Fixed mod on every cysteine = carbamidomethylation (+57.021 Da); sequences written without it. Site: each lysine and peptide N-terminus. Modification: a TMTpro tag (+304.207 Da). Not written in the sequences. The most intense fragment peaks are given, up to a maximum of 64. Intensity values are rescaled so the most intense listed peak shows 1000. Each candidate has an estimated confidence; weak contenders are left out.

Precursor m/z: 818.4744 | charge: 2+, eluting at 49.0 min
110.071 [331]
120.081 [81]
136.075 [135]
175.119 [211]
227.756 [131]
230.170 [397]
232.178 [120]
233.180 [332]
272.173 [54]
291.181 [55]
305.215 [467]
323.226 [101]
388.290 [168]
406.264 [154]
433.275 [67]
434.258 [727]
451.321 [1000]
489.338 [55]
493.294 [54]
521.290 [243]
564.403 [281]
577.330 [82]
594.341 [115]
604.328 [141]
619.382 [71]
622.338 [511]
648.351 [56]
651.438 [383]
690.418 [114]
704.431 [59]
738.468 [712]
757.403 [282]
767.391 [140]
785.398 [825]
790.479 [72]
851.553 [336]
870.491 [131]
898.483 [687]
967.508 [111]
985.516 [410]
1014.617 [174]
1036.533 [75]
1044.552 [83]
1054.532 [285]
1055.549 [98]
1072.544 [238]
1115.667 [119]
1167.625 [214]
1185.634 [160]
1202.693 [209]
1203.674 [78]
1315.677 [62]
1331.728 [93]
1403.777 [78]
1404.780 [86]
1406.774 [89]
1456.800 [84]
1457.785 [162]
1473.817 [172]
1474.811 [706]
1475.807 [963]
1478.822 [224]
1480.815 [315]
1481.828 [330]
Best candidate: ESTYLSSLK
Reliability: 99%
Runners-up: nothing close
Modified residues: only the fixed ones
Chemical formula: C61[13C]14H124N12[15N]4O23
Protein's organism: Homo sapiens
Neutral mass: 1634.934 Da
Order not fixed by the main ion series: none
Peak labels: 451.321 is y1 | 564.403 is y2 | 651.438 is y3 | 738.468 is y4 | 851.553 is y5 | 1014.617 is y6 | 1115.667 is y7 | 1202.693 is y8 | 434.258 is b1 | 521.290 is b2 | 622.338 is b3 | 785.398 is b4 | 898.483 is b5 | 985.516 is b6 | 1072.544 is b7 | 1185.634 is b8 | 604.328 is b3-H2O | 767.391 is b4-H2O | 967.508 is b6-H2O | 1054.532 is b7-H2O | 1167.625 is b8-H2O | 406.264 is a1 | 493.294 is a2 | 594.341 is a3 | 757.403 is a4 | 870.491 is a5 | 1044.552 is a7 | 136.075 is imm Y | 305.215 is tag ion

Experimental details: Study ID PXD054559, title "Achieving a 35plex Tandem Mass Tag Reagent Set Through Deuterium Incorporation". The specimen is from Homo sapiens. Proteolytic enzyme: trypsin. Which fragmentation method? HCD.